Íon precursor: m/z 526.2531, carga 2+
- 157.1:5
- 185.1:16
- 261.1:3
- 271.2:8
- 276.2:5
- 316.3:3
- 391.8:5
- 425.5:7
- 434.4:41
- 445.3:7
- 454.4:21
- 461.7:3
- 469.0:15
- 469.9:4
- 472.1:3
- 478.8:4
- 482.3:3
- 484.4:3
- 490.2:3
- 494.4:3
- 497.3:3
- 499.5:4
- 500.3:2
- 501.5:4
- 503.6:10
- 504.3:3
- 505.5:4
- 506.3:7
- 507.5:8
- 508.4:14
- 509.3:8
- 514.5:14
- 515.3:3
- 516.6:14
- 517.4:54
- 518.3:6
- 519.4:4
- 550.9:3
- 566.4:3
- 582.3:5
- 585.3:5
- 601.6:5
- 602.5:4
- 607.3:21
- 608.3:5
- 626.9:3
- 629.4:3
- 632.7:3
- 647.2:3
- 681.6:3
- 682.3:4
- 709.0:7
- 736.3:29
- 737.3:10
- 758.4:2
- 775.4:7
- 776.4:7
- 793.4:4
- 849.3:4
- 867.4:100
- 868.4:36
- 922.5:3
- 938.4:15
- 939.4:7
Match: IAMETTEEK
Probability correct: 0.99
Share of listed intensity explained: 61%
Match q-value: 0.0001
Protein: Carboxymuconolactone decarboxylase-like domain-containing protein (A0A8W8ITX1)
Residues: 52-60
Identified fragments:
- 157.1:5 "a2+"
- 185.1:16 "b2+"
- 261.1:3 "unassigned"
- 271.2:8 "unassigned"
- 276.2:5 "y2+"
- 316.3:3 "b3+"
- 391.8:5 "unassigned"
- 425.5:7 "unassigned"
- 434.4:41 "y7++"
- 445.3:7 "b4+"
- 454.4:21 "unassigned"
- 461.7:3 "unassigned"
- 469.0:15 "unassigned"
- 469.9:4 "unassigned"
- 472.1:3 "unassigned"
- 478.8:4 "unassigned"
- 482.3:3 "unassigned"
- 484.4:3 "unassigned"
- 490.2:3 "unassigned"
- 494.4:3 "unassigned"
- 497.3:3 "unassigned"
- 499.5:4 "unassigned"
- 500.3:2 "unassigned"
- 501.5:4 "unassigned"
- 503.6:10 "unassigned"
- 504.3:3 "unassigned"
- 505.5:4 "unassigned"
- 506.3:7 "y4+"
- 507.5:8 "unassigned"
- 508.4:14 "unassigned"
- 509.3:8 "unassigned"
- 514.5:14 "unassigned"
- 515.3:3 "unassigned"
- 516.6:14 "unassigned"
- 517.4:54 "precursor-H2O++"
- 518.3:6 "unassigned"
- 519.4:4 "unassigned"
- 550.9:3 "unassigned"
- 566.4:3 "unassigned"
- 582.3:5 "unassigned"
- 585.3:5 "unassigned"
- 601.6:5 "unassigned"
- 602.5:4 "unassigned"
- 607.3:21 "y5+"
- 608.3:5 "y5+ iso1"
- 626.9:3 "unassigned"
- 629.4:3 "b6-H2O+"
- 632.7:3 "unassigned"
- 647.2:3 "unassigned"
- 681.6:3 "unassigned"
- 682.3:4 "unassigned"
- 709.0:7 "unassigned"
- 736.3:29 "y6+"
- 737.3:10 "y6+ iso1"
- 758.4:2 "b7-H2O+"
- 775.4:7 "unassigned"
- 776.4:7 "b7+"
- 793.4:4 "unassigned"
- 849.3:4 "y7-H2O+"
- 867.4:100 "y7+"
- 868.4:36 "y7+ iso1"
- 922.5:3 "unassigned"
- 938.4:15 "y8+"
- 939.4:7 "y8+ iso1"

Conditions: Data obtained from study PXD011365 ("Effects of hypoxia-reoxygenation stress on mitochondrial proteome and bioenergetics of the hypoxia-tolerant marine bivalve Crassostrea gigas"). Source species: Magallana gigas. The sample: material: gill mitochondria; extract: phosphoprotein-enriched mitochondrial proteins. Proteins were subjected to digestion with trypsin. MS2 resolution: low (0.5 m/z tolerance).